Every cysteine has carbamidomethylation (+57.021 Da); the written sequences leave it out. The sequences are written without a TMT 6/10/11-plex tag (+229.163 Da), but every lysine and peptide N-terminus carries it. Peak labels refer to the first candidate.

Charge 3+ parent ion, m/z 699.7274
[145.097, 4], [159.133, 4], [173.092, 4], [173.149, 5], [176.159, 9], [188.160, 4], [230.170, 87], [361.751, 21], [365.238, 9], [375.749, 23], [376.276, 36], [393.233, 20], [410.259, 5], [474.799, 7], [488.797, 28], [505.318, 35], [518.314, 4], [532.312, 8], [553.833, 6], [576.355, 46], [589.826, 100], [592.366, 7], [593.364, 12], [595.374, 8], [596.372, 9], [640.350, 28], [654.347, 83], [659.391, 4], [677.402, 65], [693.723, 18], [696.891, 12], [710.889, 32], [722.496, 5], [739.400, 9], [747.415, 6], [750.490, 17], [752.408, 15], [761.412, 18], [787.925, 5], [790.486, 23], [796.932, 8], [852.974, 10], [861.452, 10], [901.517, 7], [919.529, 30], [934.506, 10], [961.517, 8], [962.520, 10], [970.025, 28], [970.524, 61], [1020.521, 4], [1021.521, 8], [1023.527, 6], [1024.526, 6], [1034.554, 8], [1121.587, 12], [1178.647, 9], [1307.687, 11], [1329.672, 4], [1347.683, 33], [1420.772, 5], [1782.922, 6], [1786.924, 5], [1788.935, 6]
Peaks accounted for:
m/z 376.276: y1
m/z 505.318: y2
m/z 576.355: y3
m/z 677.402: y4
m/z 790.486: y5
m/z 919.529: y6
m/z 1034.554: y7
m/z 1121.587: y8
m/z 1347.683: y10
m/z 852.974: y11^2
m/z 393.233: b1
m/z 750.490: b2
m/z 375.749: b2^2
m/z 488.797: b4^2
m/z 532.312: b5^2
m/z 1178.647: b6
m/z 589.826: b6^2
m/z 1307.687: b7
m/z 654.347: b7^2
m/z 1420.772: b8
m/z 710.889: b8^2
m/z 761.412: b9^2
m/z 796.932: b10^2
m/z 861.452: b11^2
m/z 659.391: y4-H2O
m/z 901.517: y6-H2O
m/z 1329.672: y10-H2O
m/z 752.408: b9-H2O^2
m/z 787.925: b10-H2O^2
m/z 365.238: a1
m/z 722.496: a2
m/z 693.723: parent-H2O^3
m/z 145.097: int. TA-CO
m/z 173.092: int. TA
m/z 230.170: tag ion
ID: YKPESDELTAEK (high)
Theoretical neutral mass: 2096.1610 Da | Error: -0.3 ppm | Explained intensity: 73% | Bond coverage: 10 of 11 | Species: Mus musculus | Precursor neutral mass: 2096.160 Da | Residues the ladder does not order: P3-E4

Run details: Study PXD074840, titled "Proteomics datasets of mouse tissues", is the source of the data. The sample was prepared from Mus musculus. Recorded for this sample: strain: C57BL/6N; sex: male and female mixed in TMT set. Cleavage enzyme: trypsin. Data were collected with HCD fragmentation on Orbitrap Exploris 240.